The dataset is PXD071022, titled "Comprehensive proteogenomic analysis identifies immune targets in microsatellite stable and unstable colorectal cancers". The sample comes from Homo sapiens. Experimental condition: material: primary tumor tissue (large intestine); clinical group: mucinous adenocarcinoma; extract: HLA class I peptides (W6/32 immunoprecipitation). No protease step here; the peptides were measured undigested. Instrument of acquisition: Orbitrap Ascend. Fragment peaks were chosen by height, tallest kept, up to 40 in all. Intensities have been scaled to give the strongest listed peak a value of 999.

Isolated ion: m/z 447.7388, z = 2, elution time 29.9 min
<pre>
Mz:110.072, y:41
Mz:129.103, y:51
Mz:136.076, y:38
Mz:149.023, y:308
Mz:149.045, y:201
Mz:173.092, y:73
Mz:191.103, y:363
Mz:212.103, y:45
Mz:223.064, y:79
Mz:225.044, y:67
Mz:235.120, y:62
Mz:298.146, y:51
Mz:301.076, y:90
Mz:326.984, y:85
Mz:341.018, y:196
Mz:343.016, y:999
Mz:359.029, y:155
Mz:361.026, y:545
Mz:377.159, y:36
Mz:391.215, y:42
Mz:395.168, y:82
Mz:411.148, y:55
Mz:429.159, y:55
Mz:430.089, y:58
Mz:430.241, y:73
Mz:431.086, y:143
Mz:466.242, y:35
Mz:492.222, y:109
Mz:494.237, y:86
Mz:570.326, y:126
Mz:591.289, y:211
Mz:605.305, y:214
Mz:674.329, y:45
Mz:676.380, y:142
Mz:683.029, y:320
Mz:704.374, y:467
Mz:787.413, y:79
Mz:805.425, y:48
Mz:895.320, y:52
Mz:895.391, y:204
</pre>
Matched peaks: 110.072: immonium H; 173.092: y2-H2O+; 191.103: y2+; 395.168: int(HGEA); 492.222: int(PHGEA); 591.289: int(PHGEAV); 605.305: b6+; 676.380: a7+; 704.374: b7+; 787.413: b8-H2O+; 805.425: b8+
Putative peptide: IPHGEAVTA, good, 90%
Chemical formula: C39H63N11O13
Precursor error: +2.6 ppm
Backbone bonds with an ion: 3 of 8
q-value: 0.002
Taxon: Homo sapiens
Neutral mass: 893.463 Da